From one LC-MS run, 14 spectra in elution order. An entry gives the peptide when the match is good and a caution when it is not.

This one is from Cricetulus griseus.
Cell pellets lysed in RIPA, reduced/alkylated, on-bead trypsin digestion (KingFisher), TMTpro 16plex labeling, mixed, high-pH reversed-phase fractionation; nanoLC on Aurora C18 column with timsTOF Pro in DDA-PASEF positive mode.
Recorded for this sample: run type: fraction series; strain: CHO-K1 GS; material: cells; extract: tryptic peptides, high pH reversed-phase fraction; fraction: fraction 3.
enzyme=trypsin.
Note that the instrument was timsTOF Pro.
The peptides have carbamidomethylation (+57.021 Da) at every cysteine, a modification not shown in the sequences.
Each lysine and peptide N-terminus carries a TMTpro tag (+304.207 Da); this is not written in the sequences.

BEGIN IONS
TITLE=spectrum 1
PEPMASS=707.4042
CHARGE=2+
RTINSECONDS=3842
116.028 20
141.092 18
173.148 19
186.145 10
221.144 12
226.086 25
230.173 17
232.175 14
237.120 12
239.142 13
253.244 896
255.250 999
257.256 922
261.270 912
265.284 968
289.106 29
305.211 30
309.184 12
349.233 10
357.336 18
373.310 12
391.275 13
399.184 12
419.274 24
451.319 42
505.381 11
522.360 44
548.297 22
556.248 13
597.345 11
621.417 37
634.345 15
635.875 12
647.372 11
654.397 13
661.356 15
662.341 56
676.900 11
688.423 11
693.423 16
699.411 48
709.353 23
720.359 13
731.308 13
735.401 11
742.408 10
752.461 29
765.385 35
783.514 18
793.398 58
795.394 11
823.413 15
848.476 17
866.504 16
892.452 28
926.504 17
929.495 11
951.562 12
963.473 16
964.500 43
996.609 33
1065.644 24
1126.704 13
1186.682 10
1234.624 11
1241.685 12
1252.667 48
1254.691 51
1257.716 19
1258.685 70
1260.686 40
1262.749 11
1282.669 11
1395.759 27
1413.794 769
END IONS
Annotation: 305.21 (tag ion), 451.32 (y1), 522.36 (y2), 548.30 (b2), 621.42 (y3), 634.35 (a3), 662.34 (b3), 752.46 (y4), 866.50 (y5), 892.45 (b5), 963.47 (b6), 1413.79 (precursor)
Proposed peptide: NENMVAK, 0.55; else something unlisted, 0.45

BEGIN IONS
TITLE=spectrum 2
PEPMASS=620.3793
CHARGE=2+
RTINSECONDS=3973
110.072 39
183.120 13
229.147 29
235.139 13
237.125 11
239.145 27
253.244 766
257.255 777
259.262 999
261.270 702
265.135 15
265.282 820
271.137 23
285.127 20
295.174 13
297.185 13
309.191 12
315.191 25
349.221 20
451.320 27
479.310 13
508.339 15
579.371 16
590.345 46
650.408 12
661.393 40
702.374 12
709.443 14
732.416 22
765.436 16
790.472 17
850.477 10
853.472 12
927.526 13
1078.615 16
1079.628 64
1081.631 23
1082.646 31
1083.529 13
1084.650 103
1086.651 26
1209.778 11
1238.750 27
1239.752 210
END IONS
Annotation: 451.32 (y1), 508.34 (y2), 579.37 (y3), 590.35 (b3), 650.41 (y4), 661.39 (b4), 732.42 (b5), 765.44 (y5), 1239.75 (precursor)
Proposed peptide: GLDAAGK, 0.80; else something unlisted, 0.20

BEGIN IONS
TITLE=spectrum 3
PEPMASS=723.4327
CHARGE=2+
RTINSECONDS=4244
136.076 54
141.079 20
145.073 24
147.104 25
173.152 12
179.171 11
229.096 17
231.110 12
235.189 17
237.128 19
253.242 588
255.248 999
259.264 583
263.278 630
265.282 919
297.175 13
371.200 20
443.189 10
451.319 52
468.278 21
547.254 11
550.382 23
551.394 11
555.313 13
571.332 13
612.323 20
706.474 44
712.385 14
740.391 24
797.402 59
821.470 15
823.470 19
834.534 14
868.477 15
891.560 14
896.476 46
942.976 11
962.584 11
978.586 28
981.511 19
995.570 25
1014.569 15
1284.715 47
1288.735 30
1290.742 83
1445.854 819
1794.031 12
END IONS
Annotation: 136.08 (Imm-Y), 451.32 (y1), 468.28 (b1), 550.38 (y2), 555.31 (b2), 612.32 (b3), 706.47 (y4), 740.39 (b4), 797.40 (b5), 834.53 (y5), 868.48 (a6), 891.56 (y6), 896.48 (b6), 978.59 (y7), 1445.85 (precursor)
Proposed peptide: YSGQGVVK, 0.90
Molecular formula: C53[13C]14H110N12[15N]4O18
Error: -1.8 ppm
Cleavage: one end was not made by the enzyme

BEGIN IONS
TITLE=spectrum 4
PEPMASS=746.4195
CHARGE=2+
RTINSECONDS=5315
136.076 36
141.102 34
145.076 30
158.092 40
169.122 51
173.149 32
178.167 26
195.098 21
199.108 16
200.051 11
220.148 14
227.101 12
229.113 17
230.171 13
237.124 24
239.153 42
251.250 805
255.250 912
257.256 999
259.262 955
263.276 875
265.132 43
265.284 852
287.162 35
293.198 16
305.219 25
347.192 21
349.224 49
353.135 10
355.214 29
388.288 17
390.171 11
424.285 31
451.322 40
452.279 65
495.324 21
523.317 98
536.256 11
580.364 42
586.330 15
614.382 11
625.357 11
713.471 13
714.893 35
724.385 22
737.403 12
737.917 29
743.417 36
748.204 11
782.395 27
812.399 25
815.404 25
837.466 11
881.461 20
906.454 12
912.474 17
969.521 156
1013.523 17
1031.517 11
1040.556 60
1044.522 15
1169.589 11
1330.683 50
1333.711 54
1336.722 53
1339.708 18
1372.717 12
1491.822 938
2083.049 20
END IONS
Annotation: 136.08 (Imm-Y), 424.29 (a1), 451.32 (y1), 452.28 (b1), 495.32 (a2), 523.32 (b2), 580.36 (y2), 737.40 (precursor-H2O 2+), 737.92 (precursor-NH3 2+), 743.42 (y3), 912.47 (b5), 969.52 (y5), 1040.56 (y6), 1491.82 (precursor)
Proposed peptide: FAPEYEK, 0.45; else something unlisted, 0.55

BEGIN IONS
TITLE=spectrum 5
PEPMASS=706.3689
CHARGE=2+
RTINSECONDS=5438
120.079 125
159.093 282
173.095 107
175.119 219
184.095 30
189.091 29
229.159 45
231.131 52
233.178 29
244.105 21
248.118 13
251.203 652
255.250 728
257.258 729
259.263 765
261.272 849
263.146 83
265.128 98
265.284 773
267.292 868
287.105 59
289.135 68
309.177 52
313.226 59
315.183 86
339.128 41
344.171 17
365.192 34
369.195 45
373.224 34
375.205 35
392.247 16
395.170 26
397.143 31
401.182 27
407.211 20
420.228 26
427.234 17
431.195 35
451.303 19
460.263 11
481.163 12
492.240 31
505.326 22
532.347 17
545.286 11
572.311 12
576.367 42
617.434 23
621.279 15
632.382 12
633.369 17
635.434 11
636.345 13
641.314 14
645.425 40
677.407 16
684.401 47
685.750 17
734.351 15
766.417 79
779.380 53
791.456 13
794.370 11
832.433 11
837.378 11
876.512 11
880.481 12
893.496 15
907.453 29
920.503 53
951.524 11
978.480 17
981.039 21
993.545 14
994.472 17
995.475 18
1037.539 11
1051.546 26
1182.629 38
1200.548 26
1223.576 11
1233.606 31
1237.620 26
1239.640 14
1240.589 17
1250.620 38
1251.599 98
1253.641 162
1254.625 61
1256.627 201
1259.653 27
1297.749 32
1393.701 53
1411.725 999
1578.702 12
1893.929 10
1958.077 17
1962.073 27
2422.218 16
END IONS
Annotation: 159.09 (Imm-W), 175.12 (y1), 344.17 (y2-NH3), 392.25 (b1), 492.24 (y3), 505.33 (b2), 576.37 (b3), 621.28 (y4), 677.41 (b4), 791.46 (b5), 920.50 (b6), 1051.55 (b7), 1237.62 (b8), 1411.73 (precursor)
Proposed peptide: SLATNEMWR, 0.85; else something unlisted, 0.15
Molecular formula: C55[13C]7H99N15[15N]2O18S
Error: -1.3 ppm
Cleavage: one end was not made by the enzyme

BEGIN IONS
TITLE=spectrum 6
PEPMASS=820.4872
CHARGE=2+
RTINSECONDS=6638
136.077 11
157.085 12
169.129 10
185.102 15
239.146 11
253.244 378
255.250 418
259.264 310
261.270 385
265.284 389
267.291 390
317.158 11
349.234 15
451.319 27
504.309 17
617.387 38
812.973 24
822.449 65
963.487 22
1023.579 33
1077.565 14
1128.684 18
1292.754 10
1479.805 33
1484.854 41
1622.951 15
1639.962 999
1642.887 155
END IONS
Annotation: 451.32 (y1), 504.31 (b3), 617.39 (b4), 963.49 (b7), 1023.58 (y6), 1639.96 (precursor)
Proposed peptide: AGAIGCELLK, 0.65; else something unlisted, 0.35

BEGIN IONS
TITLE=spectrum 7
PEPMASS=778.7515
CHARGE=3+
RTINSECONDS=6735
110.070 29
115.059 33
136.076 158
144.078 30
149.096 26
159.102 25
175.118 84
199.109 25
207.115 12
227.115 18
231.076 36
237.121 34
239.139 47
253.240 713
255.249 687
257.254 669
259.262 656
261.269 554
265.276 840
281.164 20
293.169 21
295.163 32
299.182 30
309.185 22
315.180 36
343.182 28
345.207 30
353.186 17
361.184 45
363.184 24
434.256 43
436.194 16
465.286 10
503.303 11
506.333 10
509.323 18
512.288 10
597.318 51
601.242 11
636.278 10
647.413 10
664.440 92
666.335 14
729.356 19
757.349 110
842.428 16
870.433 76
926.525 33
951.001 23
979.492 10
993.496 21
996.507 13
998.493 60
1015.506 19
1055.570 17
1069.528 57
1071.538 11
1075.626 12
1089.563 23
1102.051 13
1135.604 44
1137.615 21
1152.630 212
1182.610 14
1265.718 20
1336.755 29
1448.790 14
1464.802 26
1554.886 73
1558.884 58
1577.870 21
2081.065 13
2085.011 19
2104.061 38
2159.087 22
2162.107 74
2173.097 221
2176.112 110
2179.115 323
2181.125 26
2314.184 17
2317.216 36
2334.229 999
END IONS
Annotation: 136.08 (Imm-Y), 175.12 (y1), 434.26 (b1), 597.32 (b2), 647.41 (y3-NH3), 664.44 (y3), 729.36 (a3), 757.35 (b3), 870.43 (b4), 926.53 (y5), 951.00 (y13 2+), 998.49 (b5), 1055.57 (y6), 1069.53 (b6), 1135.60 (y7-NH3), 1152.63 (y7), 1182.61 (b7), 1265.72 (y8), 1336.76 (y9), 1464.80 (y10), 2334.23 (precursor)
Proposed peptide: EYCIQALPEFDGKR, 0.90
Molecular formula: C92[13C]14H166N22[15N]4O30S
Error: -0.4 ppm
Cleavage: one end was not made by the enzyme

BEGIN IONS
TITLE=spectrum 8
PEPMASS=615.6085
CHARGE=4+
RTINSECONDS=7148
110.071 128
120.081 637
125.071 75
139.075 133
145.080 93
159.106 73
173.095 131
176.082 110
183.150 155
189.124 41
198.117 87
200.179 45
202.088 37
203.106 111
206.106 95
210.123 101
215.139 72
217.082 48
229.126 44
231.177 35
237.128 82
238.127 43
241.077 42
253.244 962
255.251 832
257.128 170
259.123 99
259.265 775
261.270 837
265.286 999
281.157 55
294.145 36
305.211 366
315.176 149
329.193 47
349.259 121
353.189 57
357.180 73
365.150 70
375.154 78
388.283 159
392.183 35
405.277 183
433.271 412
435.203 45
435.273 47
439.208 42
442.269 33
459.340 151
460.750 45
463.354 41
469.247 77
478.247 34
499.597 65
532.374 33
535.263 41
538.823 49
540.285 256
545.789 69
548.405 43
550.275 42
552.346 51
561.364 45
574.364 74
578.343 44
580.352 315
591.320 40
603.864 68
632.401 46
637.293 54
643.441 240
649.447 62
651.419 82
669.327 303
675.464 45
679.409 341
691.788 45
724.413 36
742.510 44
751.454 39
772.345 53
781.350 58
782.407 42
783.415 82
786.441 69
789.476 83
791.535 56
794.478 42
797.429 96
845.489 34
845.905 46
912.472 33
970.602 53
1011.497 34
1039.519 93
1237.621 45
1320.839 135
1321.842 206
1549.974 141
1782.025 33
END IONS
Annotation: 120.08 (Imm-F), 305.21 (tag ion), 329.19 (y3), 405.28 (a1), 433.27 (b1), 469.25 (y5), 540.29 (y6), 552.35 (a2), 580.35 (b2), 643.44 (internal-PIK), 651.42 (a3), 669.33 (y7), 679.41 (b3), 742.51 (internal-VPIK), 782.41 (y8), 789.48 (internal-KVEQ), 1039.52 (y10), 1321.84 (b6), 1549.97 (b8)
Proposed peptide: QFVPIKVEQIEAGT[Dehydrated]PGR, 0.85; else something unlisted, 0.15
Molecular formula: C100[13C]14H185N25[15N]4O30
Error: -5.9 ppm

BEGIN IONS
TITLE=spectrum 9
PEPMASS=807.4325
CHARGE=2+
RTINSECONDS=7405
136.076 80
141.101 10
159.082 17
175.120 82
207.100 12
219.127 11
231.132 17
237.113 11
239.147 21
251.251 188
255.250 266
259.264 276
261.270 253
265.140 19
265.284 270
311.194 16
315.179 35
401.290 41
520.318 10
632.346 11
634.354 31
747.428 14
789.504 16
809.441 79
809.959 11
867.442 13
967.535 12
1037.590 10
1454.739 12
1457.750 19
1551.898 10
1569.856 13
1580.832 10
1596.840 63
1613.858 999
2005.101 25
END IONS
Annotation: 136.08 (Imm-Y), 175.12 (y1), 315.18 (y5-H2O 2+), 401.29 (y3), 520.32 (b2), 634.35 (b3), 747.43 (b4), 867.44 (y7), 967.54 (b6)
Proposed peptide: TNNLGYMDLLR, 0.80; else something unlisted, 0.20

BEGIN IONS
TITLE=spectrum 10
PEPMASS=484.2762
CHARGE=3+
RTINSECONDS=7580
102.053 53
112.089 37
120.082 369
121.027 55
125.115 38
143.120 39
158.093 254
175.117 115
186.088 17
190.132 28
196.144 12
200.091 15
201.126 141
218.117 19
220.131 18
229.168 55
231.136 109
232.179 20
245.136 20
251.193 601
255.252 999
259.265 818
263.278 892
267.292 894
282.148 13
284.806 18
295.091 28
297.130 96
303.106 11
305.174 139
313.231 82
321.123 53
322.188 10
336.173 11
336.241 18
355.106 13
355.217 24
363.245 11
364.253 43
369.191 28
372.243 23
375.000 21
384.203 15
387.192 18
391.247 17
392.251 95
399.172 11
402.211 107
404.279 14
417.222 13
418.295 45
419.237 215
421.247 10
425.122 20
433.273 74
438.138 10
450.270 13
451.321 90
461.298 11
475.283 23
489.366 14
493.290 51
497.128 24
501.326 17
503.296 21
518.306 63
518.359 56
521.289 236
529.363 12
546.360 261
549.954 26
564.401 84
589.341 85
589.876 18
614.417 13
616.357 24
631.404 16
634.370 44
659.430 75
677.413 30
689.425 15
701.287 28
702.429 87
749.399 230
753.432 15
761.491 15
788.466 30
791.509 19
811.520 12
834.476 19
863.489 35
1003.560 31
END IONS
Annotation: 120.08 (Imm-F), 158.09 (y1-NH3), 175.12 (y1), 322.19 (y2), 364.25 (a1), 392.25 (b1), 402.21 (y3-NH3), 419.24 (y3), 493.29 (a2), 518.31 (y4), 521.29 (b2), 589.34 (y5), 616.36 (b3-H2O), 634.37 (b3), 702.43 (y6), 749.40 (b4)
Proposed peptide: SELDLAVPFR, 0.99
Molecular formula: C60[13C]7H108N14[15N]2O19
Error: -5.8 ppm
Cleavage: one end was not made by the enzyme

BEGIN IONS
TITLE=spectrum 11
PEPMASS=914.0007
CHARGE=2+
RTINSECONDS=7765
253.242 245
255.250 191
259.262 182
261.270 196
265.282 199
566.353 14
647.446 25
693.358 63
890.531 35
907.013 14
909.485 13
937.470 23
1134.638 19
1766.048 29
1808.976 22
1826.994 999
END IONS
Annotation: 566.35 (y2), 693.36 (b3), 890.53 (y5), 909.49 (a5), 937.47 (b5), 1134.64 (y7), 1826.99 (precursor)
Proposed peptide: CLDPFPNLKD, 0.75; else something unlisted, 0.25

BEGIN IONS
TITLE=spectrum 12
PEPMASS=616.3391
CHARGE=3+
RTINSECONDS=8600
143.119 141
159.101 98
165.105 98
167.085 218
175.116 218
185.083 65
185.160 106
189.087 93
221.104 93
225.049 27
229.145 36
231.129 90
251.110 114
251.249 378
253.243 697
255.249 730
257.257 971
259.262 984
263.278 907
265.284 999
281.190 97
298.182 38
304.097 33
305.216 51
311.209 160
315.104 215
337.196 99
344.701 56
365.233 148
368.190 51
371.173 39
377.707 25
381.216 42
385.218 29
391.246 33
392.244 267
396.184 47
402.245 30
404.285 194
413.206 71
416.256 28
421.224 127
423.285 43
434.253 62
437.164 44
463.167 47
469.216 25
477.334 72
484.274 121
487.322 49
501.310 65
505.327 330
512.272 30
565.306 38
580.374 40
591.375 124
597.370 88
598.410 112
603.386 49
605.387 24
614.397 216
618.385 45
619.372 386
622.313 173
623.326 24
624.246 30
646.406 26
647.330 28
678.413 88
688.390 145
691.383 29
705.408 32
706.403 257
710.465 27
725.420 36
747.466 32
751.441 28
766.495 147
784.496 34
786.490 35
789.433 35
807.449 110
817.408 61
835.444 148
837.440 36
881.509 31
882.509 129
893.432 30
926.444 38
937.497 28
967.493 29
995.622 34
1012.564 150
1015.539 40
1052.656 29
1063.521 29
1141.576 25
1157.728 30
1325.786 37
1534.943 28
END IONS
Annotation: 175.12 (y1), 385.22 (y3-NH3), 392.24 (b1), 402.25 (y3), 477.33 (a2), 487.32 (b2-H2O), 501.31 (y4), 505.33 (b2), 591.38 (a3), 597.37 (y5-NH3), 614.40 (y5), 619.37 (b3), 688.39 (b4-H2O), 706.40 (b4), 784.50 (y7), 807.45 (a5), 835.44 (b5), 881.51 (y8), 1012.56 (y9)
Proposed peptide: SLNSEMD[Dehydrated]GILVNLR, 0.75; else something unlisted, 0.25

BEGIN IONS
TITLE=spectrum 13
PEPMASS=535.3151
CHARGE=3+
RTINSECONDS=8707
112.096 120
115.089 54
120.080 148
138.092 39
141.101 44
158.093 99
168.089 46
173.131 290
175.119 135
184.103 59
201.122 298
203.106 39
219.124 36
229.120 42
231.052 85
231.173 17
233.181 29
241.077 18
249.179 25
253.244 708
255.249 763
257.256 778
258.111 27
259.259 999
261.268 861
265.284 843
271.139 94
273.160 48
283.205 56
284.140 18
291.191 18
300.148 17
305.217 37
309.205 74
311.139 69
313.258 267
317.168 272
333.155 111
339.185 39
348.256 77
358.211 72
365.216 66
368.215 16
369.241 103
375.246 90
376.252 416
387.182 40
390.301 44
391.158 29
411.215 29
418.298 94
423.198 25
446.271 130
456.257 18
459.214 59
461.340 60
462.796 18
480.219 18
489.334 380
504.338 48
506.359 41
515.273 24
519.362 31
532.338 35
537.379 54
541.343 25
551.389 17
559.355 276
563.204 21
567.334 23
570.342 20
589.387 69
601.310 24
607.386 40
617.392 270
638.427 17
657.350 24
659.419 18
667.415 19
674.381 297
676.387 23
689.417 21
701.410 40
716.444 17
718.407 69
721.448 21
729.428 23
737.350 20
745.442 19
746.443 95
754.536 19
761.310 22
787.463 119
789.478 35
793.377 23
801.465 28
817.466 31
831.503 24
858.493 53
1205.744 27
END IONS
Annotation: 158.09 (y1-NH3), 175.12 (y1), 348.26 (a1), 358.21 (y3-NH3), 376.25 (b1), 446.27 (y4), 461.34 (a2), 489.33 (b2), 541.34 (y5-H2O), 559.36 (y5), 617.39 (b3), 657.35 (y6-NH3), 674.38 (y6), 746.44 (b4), 787.46 (y7), 789.48 (a5), 817.47 (b5), 858.49 (y8)
Proposed peptide: AIQEALDLASIR, 0.99
Molecular formula: C64[13C]7H123N17[15N]2O22
Error: -1.9 ppm
Cleavage: one end was not made by the enzyme

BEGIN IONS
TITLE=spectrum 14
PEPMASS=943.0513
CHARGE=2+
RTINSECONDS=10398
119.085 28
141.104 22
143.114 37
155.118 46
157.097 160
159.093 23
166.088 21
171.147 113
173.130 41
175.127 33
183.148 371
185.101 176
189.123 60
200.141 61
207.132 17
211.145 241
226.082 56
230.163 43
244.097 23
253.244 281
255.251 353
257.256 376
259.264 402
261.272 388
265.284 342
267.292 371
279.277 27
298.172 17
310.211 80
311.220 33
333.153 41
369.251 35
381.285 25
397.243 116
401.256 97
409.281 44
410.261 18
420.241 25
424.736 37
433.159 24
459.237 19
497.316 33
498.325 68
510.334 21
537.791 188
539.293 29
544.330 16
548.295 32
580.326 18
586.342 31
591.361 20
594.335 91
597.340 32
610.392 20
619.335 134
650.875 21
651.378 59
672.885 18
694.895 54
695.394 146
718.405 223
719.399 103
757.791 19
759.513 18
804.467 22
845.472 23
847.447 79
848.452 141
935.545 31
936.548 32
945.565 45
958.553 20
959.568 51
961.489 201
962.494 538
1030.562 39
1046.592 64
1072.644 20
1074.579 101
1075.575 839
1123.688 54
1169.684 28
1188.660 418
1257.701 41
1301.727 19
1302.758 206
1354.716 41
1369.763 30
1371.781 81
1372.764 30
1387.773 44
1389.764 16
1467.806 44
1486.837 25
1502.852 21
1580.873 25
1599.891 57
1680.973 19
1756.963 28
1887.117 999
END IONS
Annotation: 189.12 (y2), 420.24 (b1), 498.33 (y5), 548.30 (b2), 619.34 (b3), 718.41 (b4), 847.45 (b5), 961.49 (b6), 1074.58 (b7), 1369.76 (b10-H2O), 1387.77 (b10), 1467.81 (b11-NH3), 1580.87 (b12-NH3)
Proposed peptide: DQAVENILLSPLVVA, 0.90
Molecular formula: C79[13C]7H146N18[15N]2O26
Error: -0.6 ppm
Cleavage: one end was not made by the enzyme